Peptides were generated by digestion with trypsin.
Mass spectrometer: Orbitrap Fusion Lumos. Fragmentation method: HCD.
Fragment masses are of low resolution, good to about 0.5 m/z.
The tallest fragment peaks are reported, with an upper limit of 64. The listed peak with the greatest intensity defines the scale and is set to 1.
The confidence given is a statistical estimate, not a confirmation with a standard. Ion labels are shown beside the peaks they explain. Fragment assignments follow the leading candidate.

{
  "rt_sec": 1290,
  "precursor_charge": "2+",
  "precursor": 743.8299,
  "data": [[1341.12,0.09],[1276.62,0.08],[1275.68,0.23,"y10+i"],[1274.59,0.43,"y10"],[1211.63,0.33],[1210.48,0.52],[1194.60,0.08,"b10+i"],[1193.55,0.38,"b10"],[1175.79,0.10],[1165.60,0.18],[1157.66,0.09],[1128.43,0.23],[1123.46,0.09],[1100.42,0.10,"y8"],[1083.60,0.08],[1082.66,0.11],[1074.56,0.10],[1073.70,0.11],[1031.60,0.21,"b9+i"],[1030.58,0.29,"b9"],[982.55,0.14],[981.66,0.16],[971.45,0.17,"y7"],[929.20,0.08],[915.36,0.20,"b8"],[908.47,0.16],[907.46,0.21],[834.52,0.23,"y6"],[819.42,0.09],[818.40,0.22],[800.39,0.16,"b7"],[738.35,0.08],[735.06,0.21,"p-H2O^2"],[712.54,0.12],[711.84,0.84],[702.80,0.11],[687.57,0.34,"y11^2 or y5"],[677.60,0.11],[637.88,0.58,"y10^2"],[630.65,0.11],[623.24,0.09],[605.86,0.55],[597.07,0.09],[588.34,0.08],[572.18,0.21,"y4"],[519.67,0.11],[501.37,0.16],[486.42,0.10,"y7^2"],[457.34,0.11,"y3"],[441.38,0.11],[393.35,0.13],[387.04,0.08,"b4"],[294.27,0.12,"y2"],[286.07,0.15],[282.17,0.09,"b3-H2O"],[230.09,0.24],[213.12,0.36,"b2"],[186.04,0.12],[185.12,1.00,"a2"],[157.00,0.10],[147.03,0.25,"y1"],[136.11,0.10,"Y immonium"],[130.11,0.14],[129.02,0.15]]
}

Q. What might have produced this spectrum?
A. LVSSEHFDDYM(+15.99)K (confidence 0.99)